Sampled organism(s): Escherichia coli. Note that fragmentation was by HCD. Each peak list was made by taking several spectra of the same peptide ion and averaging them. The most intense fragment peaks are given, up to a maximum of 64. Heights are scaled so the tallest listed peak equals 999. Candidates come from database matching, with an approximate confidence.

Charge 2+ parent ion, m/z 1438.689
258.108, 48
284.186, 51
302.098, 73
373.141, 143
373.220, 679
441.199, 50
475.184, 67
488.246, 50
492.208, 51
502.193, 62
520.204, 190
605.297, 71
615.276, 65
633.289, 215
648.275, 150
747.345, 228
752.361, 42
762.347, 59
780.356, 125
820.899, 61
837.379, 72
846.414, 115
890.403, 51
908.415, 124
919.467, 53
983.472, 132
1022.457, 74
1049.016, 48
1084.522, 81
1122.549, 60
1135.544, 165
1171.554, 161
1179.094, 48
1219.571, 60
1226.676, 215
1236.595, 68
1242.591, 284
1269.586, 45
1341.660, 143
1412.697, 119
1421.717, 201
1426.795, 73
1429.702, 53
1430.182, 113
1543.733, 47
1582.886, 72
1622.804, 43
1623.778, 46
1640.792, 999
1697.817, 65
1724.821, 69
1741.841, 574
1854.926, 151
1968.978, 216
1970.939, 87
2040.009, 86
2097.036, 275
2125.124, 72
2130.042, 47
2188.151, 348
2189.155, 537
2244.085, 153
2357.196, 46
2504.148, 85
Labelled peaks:
mz,ion
373.220,y3 +PTR
488.246,y4 +D
648.275,y5 +C[+57.0215]
747.345,y6 +V
846.414,y7 +V
983.472,y8 +H
1084.522,y9 +T
1171.554,y10 +S
1242.591,y11 +A
1341.660,y12 +V
1412.697,y13 +A
1543.733,y14 +M
1640.792,y15 +P
820.899,y15++
1741.841,y16 +T
1854.926,y17 +I
1968.978,y18 +N
2040.009,y19 +A
2097.036,y20 +G
1049.016,y20++
2244.085,y21 +F
1122.549,y21++
2357.196,y22 +L
1179.094,y22++
302.098,b3 +DGE
520.204,b5 +AF
633.289,b6 +L
780.356,b7 +F
837.379,b8 +G
908.415,b9 +A
1022.457,b10 +N
1135.544,b11 +I
1236.595,b12 +T
2130.042,b21
2504.148,b24 +VC[+57.0215]D
1724.821,y16-NH3
502.193,b5-H2O
615.276,b6-H2O
762.347,b7-H2O
890.403,b9-H2O
1219.571,b12-NH3
492.208,a5
605.297,a6
752.361,a7
1430.182,precursor-NH3++
258.108,internal GEA
Sequence: DGEAFLFGANITPMAVASTHVVC[+57.0215]DPTR
Conf.: 99%
Competing matches: -
Modifications: carbamidomethylation on C23
Formula: C125H194N34O40S2
Share of listed intensity explained: 75%
Organism: Escherichia coli
Residues the ladder does not order: D1-E3, A4-F5, P25-R27